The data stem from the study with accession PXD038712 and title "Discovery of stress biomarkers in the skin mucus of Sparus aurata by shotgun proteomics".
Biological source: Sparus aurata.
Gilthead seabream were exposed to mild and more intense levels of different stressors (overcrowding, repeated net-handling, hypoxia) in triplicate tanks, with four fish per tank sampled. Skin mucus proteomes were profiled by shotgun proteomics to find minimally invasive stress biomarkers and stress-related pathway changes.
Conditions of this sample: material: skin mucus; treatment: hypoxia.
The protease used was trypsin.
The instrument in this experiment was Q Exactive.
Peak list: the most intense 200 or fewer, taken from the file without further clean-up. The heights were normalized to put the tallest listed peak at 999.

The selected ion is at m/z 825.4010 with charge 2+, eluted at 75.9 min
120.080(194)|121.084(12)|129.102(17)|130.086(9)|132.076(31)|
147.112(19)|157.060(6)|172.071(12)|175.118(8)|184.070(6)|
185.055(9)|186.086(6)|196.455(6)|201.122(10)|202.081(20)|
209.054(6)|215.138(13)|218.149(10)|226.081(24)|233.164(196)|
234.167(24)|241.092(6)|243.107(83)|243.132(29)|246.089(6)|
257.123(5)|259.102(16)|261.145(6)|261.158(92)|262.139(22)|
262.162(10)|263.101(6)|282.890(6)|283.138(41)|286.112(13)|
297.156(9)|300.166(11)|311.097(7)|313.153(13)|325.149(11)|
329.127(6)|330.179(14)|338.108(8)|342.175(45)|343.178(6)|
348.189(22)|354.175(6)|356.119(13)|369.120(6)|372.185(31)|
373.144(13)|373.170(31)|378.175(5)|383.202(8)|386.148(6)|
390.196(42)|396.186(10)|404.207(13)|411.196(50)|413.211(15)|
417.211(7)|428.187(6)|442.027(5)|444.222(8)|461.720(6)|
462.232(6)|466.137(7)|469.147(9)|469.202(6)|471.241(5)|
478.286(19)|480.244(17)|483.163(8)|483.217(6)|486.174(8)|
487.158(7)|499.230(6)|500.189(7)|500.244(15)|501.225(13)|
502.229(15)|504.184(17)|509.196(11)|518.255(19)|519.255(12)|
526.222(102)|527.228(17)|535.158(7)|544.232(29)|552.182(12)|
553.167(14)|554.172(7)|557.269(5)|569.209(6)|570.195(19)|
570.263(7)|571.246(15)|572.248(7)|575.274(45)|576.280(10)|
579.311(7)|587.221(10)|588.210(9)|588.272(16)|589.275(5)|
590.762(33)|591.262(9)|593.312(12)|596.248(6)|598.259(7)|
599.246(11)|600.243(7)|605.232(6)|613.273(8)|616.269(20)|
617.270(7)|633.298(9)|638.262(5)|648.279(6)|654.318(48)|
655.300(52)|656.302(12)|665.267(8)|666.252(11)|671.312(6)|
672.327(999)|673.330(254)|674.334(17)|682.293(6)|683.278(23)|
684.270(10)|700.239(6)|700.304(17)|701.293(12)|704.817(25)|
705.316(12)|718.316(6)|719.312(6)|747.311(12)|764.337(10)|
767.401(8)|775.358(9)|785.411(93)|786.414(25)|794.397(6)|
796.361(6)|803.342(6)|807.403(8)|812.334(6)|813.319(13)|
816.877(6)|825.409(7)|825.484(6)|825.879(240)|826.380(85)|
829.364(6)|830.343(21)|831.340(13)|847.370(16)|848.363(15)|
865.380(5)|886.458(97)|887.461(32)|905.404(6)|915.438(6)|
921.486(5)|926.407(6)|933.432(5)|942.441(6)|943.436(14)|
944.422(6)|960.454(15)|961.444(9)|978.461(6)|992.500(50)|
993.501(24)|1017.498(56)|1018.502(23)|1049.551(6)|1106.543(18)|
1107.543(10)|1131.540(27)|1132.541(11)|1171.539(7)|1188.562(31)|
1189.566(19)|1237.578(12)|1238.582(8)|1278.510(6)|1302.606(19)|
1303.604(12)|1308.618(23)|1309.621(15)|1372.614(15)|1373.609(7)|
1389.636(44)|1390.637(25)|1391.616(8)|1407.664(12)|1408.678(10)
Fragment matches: 147.112 is y_1 +K | 262.139 is y_2 +D | 390.196 is y_3 +Q | 518.255 is y_4 +Q | 575.274 is y_5 +G | 672.327 is y_6 +P | 785.411 is y_7 +I | 886.458 is y_8 +T | 1017.498 is y_9 +M | 1131.540 is y_10 +N | 1188.562 is y_11 +G | 1302.606 is y_12 +N | 1389.636 is y_13 +S | 261.158 is b_2 +FL | 348.189 is b_3 +S | 462.232 is b_4 +N | 633.298 is b_6 +GN | 764.337 is b_7 +M | 865.380 is b_8 +T | 978.461 is b_9 +I | 129.102 is y_1-H2O | 130.086 is y_1-NH3 | 372.185 is y_3-H2O | 373.170 is y_3-NH3 | 500.244 is y_4-H2O | 501.225 is y_4-NH3 | 557.269 is y_5-H2O | 654.318 is y_6-H2O | 655.300 is y_6-NH3 | 767.401 is y_7-H2O | 1171.539 is y_11-NH3 | 1372.614 is y_13-NH3 | 330.179 is b_3-H2O | 444.222 is b_4-H2O | 502.229 is b_5-NH3 | 616.269 is b_6-NH3 | 747.311 is b_7-NH3 | 847.370 is b_8-H2O | 848.363 is b_8-NH3 | 960.454 is b_9-H2O | 961.444 is b_9-NH3 | 233.164 is a_2 | 816.877 is p-NH3²⁺ | 172.071 is internal NG | 184.070 is internal SN-H2O | 186.086 is internal GQ | 201.122 is internal LS | 202.081 is internal SN | 215.138 is internal TI | 241.092 is internal SNG-H2O | 246.089 is internal NM | 257.123 is internal QQ | 259.102 is internal SNG | 283.138 is internal PGQ | 286.112 is internal NGN | 373.144 is internal SNGN | 411.196 is internal PGQQ | 526.222 is internal PGQQD | 120.080 is imm. F | 121.084 is imm. F 13C | 234.167 is a_2 13C | 262.162 is b_2 13C | 519.255 is y_4 13C | 527.228 is internal PGQQD 13C | 576.280 is y_5 13C | 617.270 is b_6-NH3 13C | 656.302 is y_6-NH3 13C | 673.330 is y_6 13C | 674.334 is y_6 13C2 | 786.414 is y_7 13C | 887.461 is y_8 13C | 1018.502 is y_9 13C | 1132.541 is y_10 13C | 1189.566 is y_11 13C | 1303.604 is y_12 13C | 1373.609 is y_13-NH3 13C | 1390.637 is y_13 13C
Putative peptide: FLSNGNMTIPGQQDK
Reliability: firm, 99%
Modifications: none
Chemical formula: C70H112N20O24S
Calculated mass: 1648.7879 Da
Precursor mass error: -0.3 ppm
Explained intensity: 66%
Cleavages seen: 13 of 14
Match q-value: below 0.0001
Precursor neutral mass: 1648.787 Da
Residues whose order the peaks leave open: F1-L2